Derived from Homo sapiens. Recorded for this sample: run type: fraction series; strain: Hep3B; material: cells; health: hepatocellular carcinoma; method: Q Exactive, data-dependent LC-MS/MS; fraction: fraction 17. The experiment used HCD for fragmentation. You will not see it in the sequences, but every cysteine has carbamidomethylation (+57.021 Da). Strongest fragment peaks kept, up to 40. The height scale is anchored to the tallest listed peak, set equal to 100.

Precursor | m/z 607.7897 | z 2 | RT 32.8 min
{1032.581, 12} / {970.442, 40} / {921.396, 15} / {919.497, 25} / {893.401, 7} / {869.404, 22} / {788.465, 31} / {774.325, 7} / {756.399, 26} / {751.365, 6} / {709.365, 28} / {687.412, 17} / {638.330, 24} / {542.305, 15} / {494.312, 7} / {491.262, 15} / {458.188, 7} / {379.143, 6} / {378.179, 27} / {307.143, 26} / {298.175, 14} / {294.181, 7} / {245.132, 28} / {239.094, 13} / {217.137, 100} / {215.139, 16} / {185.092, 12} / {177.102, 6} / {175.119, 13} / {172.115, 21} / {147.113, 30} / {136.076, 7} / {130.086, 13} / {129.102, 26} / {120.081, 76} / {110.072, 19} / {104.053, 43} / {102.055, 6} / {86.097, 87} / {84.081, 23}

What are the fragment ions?
147.113 y1 +K, 307.143 y2 +C, 378.179 y3 +A, 491.262 y4 +L, 638.330 y5 +F, 709.365 y6 +A, 869.404 y7 +C, 970.442 y8 +T, 245.132 b2 +ML, 129.102 y1-18, 130.086 y1-17, 217.137 a2, 215.139 int(LT), 379.143 int(CAF), 84.081 Imm-K-17, 86.097 Imm-L/I, 104.053 Imm-M, 120.081 Imm-F

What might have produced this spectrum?
1. MLTCAFLACK | high